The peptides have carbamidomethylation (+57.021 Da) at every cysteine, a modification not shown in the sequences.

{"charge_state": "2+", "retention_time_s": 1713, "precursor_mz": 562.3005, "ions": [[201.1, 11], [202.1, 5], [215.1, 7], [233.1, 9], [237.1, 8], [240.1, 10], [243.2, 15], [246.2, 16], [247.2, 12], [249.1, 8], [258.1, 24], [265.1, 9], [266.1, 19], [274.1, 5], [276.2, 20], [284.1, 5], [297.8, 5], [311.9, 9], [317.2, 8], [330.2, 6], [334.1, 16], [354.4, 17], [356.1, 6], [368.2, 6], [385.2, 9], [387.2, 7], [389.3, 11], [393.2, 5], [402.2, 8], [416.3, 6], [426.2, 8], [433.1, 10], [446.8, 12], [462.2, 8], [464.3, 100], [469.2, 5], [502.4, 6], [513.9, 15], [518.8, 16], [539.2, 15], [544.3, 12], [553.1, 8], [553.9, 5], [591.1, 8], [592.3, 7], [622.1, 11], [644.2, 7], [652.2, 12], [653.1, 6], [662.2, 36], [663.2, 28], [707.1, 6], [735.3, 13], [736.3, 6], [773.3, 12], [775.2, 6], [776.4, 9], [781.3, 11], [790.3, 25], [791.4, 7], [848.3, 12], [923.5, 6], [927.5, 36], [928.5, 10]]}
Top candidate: PVHQCLLEK (confidence 99%)
Monoisotopic mass: 1122.5856 Da
Protein: Carbamoyl phosphate synthase pyrimidine-specific large chain (pyrAB, P25994)
Residues: 200-208
Precursor neutral mass: 1122.586 Da
Termini: one end was not made by the enzyme
Annotation:
- y7^2, 464.3
- y7, 927.5
- y5, 662.2
- y6, 790.3
- y2-H2O, 258.1
- y2, 276.2
- b3, 334.1
- y8^2, 513.9
- b6, 735.3
- b7, 848.3
- y6-NH3, 773.3
- y3, 389.3
- b5, 622.1
- y7+i, 928.5
- b4, 462.2
- y5-H2O, 644.2
- y6+i, 791.4
- y4, 502.4
- b6+i, 736.3

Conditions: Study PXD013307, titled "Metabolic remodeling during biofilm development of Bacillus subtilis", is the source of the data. This sample is of Bacillus subtilis subsp. subtilis NCIB 3610 = ATCC 6051 = DSM 10 origin. Experimental condition: strain: NCIB 3610; material: pellicle biofilm cells; time: 32 h. The digest was prepared with trypsin. Fragmented by HCD. Low-resolution MS/MS; allow 0.5 m/z on fragment masses.